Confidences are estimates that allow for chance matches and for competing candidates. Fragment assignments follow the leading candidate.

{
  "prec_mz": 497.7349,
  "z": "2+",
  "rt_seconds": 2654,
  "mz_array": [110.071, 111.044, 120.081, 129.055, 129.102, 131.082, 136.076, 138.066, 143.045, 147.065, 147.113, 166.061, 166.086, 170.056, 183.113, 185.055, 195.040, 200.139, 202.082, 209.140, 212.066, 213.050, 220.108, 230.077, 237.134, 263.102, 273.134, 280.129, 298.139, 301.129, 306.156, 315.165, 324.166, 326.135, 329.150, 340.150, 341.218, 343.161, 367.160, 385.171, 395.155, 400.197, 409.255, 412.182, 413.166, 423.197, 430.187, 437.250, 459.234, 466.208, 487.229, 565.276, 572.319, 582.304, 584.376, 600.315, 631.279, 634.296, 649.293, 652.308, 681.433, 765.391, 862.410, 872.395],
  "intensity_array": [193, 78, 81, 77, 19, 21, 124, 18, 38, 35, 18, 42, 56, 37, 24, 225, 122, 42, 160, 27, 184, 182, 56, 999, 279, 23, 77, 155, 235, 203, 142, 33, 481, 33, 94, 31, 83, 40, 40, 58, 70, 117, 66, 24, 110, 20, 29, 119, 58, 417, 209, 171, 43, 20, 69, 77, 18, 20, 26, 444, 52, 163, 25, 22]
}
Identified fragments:
110.071: H immonium
120.081: F immonium
136.076: Y immonium
166.086: y1
202.082: a2
209.140: internal VH-CO
212.066: b2-H2O
213.050: b2-NH3
230.077: b2
237.134: internal VH
273.134: internal HY-CO
301.129: internal HY
306.156: internal SVH-H2O
315.165: a3
324.166: internal SVH
326.135: b3-NH3
329.150: y2
343.161: b3
400.197: internal VHY
412.182: b4-H2O
413.166: b4-NH3
430.187: b4
437.250: internal ISVH
466.208: y3
487.229: internal SVHY
565.276: y4
634.296: y5-H2O
649.293: b6-NH3
652.308: y5
765.391: y6
862.410: y7-NH3
Proposed peptide: DNISVHYF, probability 99%
Formula: C46H63N11O14 | Theoretical neutral mass: 993.4556 Da | Precursor mass error: -0.4 ppm | Share of listed intensity explained: 73% | Protein match: E3 ubiquitin-protein ligase PHF7 (PHF7, Q9BWX1) | Residues: 53-60 | Measured neutral mass: 993.455 Da | Residues whose order the peaks leave open: D1-N2

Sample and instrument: The sample was sourced from Homo sapiens. Fragmentation mode: HCD.